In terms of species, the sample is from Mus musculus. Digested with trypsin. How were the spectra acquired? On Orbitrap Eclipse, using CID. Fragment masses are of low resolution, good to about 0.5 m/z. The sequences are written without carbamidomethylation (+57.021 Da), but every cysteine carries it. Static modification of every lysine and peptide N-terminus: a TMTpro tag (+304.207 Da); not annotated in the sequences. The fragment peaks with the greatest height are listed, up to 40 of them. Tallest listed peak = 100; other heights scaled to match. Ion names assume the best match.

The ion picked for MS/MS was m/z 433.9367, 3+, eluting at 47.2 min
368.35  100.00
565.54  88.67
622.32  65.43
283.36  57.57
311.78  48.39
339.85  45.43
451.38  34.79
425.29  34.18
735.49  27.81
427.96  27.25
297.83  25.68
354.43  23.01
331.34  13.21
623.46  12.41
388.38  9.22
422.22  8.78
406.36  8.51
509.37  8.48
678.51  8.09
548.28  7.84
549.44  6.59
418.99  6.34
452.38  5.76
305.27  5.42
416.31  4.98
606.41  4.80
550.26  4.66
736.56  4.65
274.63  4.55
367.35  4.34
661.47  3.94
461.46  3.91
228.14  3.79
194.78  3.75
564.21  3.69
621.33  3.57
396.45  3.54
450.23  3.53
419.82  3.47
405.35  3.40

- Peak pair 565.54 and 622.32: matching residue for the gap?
  Measured gap 56.78 versus residue mass 57.02: a match to glycine (G).

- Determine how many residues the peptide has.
  Number of residues: 7.

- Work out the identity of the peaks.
  b2 2+ 283.36 | b4-H2O 2+ or y4-NH3 2+ 331.34 | y4 2+ 339.85 | y5 2+ 368.35 | precursor-H2O 3+ 427.96 | y1 451.38 | b2 565.54 | b3 622.32 | b3 iso1 623.46 | y4 678.51 | y5 735.49 | y5 iso1 736.56

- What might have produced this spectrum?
  M[+15.9949]LGGLGK - 98%

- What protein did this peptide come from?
  Protein FAM25A (Fam25a, Q8CF02), residues 1 to 7.